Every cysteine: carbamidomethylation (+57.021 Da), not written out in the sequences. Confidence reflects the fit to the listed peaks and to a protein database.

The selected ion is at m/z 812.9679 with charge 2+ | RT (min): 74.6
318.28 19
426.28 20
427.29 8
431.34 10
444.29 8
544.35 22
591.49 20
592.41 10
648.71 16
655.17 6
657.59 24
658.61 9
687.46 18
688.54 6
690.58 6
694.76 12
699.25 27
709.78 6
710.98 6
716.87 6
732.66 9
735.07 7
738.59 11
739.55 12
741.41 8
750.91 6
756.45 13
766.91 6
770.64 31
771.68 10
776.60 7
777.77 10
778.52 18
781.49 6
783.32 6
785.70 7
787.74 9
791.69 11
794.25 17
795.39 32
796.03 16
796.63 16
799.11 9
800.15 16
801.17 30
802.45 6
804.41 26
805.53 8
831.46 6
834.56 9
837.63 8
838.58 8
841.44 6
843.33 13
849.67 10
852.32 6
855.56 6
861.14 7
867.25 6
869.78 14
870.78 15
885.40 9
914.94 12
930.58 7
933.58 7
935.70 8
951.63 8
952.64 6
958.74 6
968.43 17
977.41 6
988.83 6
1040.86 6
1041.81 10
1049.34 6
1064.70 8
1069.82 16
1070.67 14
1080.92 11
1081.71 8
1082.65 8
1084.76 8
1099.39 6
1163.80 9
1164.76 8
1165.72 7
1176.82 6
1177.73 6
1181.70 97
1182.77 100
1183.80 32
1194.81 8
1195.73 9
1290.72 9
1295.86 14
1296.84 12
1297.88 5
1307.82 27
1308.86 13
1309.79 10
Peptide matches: {"NLTN[Deamidated]PNTVIILIGNK": "80%", "N[Deamidated]LTNPNTVIILIGNK": "15%"}
Species: Mus musculus
Peak identities (first sequence): 318.28 y3, 426.28 b4-H2O, 431.34 y4, 444.29 b4, 544.35 y5, 591.49 y11++, 657.59 y6, 658.61 y6 13C, 756.45 b7, 770.64 y7, 771.68 y7 13C, 837.63 b8-H2O, 855.56 b8, 869.78 y8, 951.63 b9-NH3, 968.43 b9, 1064.70 b10-NH3, 1084.76 y10, 1163.80 y11-H2O, 1176.82 b11-H2O, 1177.73 b11-NH3, 1181.70 y11, 1194.81 b11, 1290.72 b12-NH3, 1307.82 b12, 1308.86 b12 13C

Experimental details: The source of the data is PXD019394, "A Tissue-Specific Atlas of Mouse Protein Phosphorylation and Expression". In terms of species, the sample is from Mus musculus. Conditions of this sample: run type: fraction series; material: brain; extract: whole proteome, in-gel tryptic digest; fraction: 11. For digestion, trypsin was used. The peptide ions were fragmented by CID; the mass spectrometer was LTQ Orbitrap. MS2 resolution: low (0.5 m/z tolerance).